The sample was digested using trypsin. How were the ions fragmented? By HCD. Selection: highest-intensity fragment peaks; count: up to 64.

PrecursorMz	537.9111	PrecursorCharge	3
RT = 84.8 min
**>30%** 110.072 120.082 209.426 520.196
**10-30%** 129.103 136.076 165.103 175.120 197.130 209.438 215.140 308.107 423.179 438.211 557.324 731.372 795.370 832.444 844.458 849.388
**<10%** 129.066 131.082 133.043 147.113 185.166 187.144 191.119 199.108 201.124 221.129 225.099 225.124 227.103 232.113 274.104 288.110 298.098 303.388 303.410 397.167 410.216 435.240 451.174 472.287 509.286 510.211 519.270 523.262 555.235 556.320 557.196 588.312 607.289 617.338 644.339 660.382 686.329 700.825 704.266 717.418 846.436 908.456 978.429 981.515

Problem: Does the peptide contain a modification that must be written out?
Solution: Yes, this peptide carries carbamidomethylation on C2, carbamidomethylation on C4 and oxidation on M11.

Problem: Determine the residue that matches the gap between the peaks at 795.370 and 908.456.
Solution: Delta = 113.086; match: leucine or isoleucine (L/I) (residue mass 113.084).

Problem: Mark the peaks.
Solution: 110.072 is H immonium, 120.082 is F immonium, 133.043 is C(cam) immonium, 175.120 is y1, 274.104 is int(TGD), 308.107 is b2, 397.167 is int(VC(cam)H), 435.240 is y3, 523.262 is y9 2+, 557.196 is int(C(cam)VC(cam)H), 607.289 is y5, 644.339 is y6-CH4SO, 704.266 is b5, 731.372 is y7-CH4SO, 795.370 is y7, 844.458 is y8-CH4SO, 908.456 is y8, 981.515 is y9-CH4SO

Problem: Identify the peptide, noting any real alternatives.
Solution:
- FC(cam)VC(cam)HLSTGDM(ox)LR (prob. 0.99)